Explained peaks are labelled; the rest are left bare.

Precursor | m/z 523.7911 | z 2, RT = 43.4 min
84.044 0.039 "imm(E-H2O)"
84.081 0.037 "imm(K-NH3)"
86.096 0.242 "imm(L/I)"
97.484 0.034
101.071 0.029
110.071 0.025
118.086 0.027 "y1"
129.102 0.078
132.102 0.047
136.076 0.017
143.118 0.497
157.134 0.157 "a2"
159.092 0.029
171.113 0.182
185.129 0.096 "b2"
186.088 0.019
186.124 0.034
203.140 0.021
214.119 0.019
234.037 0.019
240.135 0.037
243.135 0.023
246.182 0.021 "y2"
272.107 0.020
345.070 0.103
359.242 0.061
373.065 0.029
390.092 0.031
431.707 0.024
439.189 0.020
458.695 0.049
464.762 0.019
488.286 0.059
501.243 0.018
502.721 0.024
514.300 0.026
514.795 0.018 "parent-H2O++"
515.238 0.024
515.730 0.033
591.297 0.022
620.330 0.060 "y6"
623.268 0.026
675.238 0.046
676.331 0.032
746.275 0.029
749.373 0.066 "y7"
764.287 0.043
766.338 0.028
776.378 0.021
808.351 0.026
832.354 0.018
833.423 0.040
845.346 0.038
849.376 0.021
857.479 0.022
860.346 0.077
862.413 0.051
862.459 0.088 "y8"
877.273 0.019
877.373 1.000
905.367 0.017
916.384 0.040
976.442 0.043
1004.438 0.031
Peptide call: ALLESGTEKV
Confidence: 99%
Not ruled out: -
Mods: none; Monoisotopic mass: 1045.5655 Da; Cleavages seen: 5 of 9; Protein match: Dual specificity protein phosphatase 16 (DUSP16, Q9BY84); Taxon: Homo sapiens; Order taken from the database: A1-L2, S5-E8

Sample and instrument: The biological source of the sample is Homo sapiens. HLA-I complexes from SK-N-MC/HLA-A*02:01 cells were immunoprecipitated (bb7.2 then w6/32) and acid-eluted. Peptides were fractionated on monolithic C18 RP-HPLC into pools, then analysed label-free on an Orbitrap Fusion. The samples were not digested with a protease. Measured on Orbitrap Fusion (HCD).